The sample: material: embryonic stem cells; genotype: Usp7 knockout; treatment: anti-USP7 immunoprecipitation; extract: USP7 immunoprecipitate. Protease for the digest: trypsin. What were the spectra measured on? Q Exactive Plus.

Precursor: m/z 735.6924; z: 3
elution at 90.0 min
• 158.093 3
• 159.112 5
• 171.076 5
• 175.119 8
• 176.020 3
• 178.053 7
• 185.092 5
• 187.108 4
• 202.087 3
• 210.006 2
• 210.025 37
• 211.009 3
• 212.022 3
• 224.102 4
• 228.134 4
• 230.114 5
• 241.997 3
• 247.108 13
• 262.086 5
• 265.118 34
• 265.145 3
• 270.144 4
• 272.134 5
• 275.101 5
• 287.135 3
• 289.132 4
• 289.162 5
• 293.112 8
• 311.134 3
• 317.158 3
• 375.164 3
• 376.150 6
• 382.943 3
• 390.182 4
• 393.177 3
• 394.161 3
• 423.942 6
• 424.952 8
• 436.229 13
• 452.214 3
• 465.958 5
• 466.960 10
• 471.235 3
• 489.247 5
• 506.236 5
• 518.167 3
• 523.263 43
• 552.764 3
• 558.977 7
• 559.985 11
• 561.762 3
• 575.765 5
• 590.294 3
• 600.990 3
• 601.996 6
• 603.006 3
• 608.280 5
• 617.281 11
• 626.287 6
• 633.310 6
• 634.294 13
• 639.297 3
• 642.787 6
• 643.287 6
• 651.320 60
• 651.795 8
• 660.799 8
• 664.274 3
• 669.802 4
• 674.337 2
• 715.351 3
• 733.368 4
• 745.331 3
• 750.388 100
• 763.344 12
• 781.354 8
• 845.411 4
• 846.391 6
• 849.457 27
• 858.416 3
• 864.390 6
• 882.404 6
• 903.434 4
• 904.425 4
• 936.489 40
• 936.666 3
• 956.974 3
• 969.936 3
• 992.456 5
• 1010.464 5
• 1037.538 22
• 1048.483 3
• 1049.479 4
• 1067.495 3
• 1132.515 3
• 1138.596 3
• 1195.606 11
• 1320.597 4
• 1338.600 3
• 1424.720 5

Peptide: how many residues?
19 amino acid residues.

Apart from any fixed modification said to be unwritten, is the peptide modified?
Yes. Present: carbamidomethylation on C4.

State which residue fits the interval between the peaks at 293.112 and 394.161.
Subtraction gives 101.049, which matches the residue mass of threonine (T) (101.048).

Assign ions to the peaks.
[(175.119, "y1+ +R"), (289.162, "y2+ +N"), (436.229, "y3+ +F"), (523.263, "y4+ +S"), (651.320, "y5+ +Q"), (750.388, "y6+ +V"), (849.457, "y7+ +V"), (936.489, "y8+ +S"), (1037.538, "y9+ +T"), (1195.606, "y11+ +GT"), (1424.720, "y13+ +TQ"), (956.974, "y17++"), (293.112, "b2+ +EY"), (394.161, "b3+ +T"), (781.354, "b6+ +C[Carbamidomethyl]KV"), (882.404, "b7+ +T"), (1010.464, "b8+ +Q"), (158.093, "y1-NH3+"), (272.134, "y2-NH3+"), (506.236, "y4-NH3+"), (633.310, "y5-H2O+"), (634.294, "y5-NH3+"), (317.158, "y5-H2O++"), (733.368, "y6-NH3+"), (275.101, "b2-H2O+"), (376.150, "b3-H2O+"), (664.274, "b5-H2O+"), (763.344, "b6-H2O+"), (864.390, "b7-H2O+"), (992.456, "b8-H2O+"), (1049.479, "b9-H2O+"), (575.765, "b10-H2O++"), (626.287, "b11-H2O++"), (1338.600, "b12-H2O+"), (669.802, "b12-H2O++"), (265.118, "a2+"), (159.112, "int(SV-CO)"), (187.108, "int(SV)"), (228.134, "int(VQ)"), (230.114, "int(TQ)"), (262.086, "int(TC[Carbamidomethyl])"), (287.135, "int(TQG)"), (289.132, "int(C[Carbamidomethyl]K)"), (390.182, "int(TC[Carbamidomethyl]K)"), (489.247, "int(TC[Carbamidomethyl]KV)")]

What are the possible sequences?
EYTC[Carbamidomethyl]KVTQGTTSVVQSFNR
Probability: 99%

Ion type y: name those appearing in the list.
y1, y2, y3, y4, y5, y6, y7, y8, y9, y11, y13 and y17.

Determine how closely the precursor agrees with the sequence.
Taking 735.6917 as the calculated m/z, the error equals +1.0 ppm.